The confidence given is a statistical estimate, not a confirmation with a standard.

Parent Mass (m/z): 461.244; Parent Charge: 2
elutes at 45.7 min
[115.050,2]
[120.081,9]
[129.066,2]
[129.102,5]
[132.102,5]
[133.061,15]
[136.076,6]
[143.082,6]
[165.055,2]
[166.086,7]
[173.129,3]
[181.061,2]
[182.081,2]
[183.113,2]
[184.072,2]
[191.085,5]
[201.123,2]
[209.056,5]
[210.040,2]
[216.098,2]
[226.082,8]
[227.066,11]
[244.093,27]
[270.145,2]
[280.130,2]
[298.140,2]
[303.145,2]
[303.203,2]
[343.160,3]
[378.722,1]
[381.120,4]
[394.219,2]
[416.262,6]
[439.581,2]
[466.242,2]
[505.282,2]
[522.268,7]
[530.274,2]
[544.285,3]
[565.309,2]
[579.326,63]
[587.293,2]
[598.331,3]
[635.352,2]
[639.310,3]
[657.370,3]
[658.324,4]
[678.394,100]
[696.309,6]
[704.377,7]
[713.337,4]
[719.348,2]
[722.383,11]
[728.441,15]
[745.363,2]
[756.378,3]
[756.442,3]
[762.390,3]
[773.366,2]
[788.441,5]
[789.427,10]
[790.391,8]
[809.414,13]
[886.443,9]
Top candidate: DQVYRGAL - medium; alternatively NEVYRQI - very low
More than one sequence is compatible with the scan.
Measured neutral mass: 920.473 Da
Peak annotations (first sequence): 132.102: y1, 416.262: y4, 579.326: y5, 678.394: y6, 244.093: b2, 343.160: b3, 719.348: b6, 790.391: b7, 789.427: y7-NH3, 226.082: b2-H2O, 227.066: b2-NH3, 216.098: a2, 762.390: a7, 129.066: GA internal, 136.076: immonium Y

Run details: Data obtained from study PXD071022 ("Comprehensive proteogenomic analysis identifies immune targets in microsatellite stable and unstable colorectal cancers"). Sample organism: Homo sapiens. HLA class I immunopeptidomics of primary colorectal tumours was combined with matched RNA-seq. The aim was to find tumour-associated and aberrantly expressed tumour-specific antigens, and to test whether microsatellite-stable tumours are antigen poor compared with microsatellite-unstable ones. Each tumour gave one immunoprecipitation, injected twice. The sample: material: primary tumor tissue (colon); clinical group: colorectal adenocarcinoma; extract: HLA class I peptides (W6/32 immunoprecipitation). Data were acquired on peptides that had not been treated with a protease. Which instrument? Orbitrap Ascend.